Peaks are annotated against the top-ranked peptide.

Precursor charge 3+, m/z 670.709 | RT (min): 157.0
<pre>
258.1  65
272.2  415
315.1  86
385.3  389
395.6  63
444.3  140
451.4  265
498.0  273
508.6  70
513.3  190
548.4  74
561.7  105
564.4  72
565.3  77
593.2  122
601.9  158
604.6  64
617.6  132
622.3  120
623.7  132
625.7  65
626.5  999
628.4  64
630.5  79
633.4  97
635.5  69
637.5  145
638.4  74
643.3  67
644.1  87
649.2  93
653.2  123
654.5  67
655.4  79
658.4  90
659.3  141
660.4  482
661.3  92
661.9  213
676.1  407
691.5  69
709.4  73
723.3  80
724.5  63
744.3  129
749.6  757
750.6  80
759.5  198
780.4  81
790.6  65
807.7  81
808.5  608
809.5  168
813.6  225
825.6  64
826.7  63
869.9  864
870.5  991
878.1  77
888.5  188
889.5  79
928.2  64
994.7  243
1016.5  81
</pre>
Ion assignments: 272.2 -> y2 | 385.3 -> y3 | 513.3 -> y4 | 660.4 -> y5 | 759.5 -> y6 | 888.5 -> y7 | 1016.5 -> y8 | 601.9 -> y9 2+ | 622.3 -> b3 | 709.4 -> b4 | 808.5 -> b5 | 994.7 -> b6 | 498.0 -> b6 2+ | 626.5 -> b8 2+ | 676.1 -> b9 2+ | 749.6 -> b10 2+ | 813.6 -> b11 2+ | 869.9 -> b12 2+ | 691.5 -> b4-H2O | 790.6 -> b5-H2O | 661.3 -> y5 isotope | 809.5 -> b5 isotope | 889.5 -> y7 isotope
Proposed sequence: (+304.21)-GLFSVWQEVFQLPR
Match probability: 99%
Theoretical neutral mass: 2009.1059 Da | Share of listed intensity explained: 60% | Protein match: Chromosome transmission fidelity protein 18 homolog (CHTF18, Q8WVB6) | Observed mass: 2009.105 Da | Residues the ladder does not order: G1-F3, P13-R14

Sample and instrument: Sample: Homo sapiens. Sample details: strain: HEK293T; material: cultured cells; extract: AHA-labelled newly synthesized proteins, streptavidin enrichment. The protein sample was treated with trypsin for digestion. Run on Orbitrap Fusion Lumos, fragmented with CID. Expect fragment mass errors of up to 0.5 m/z.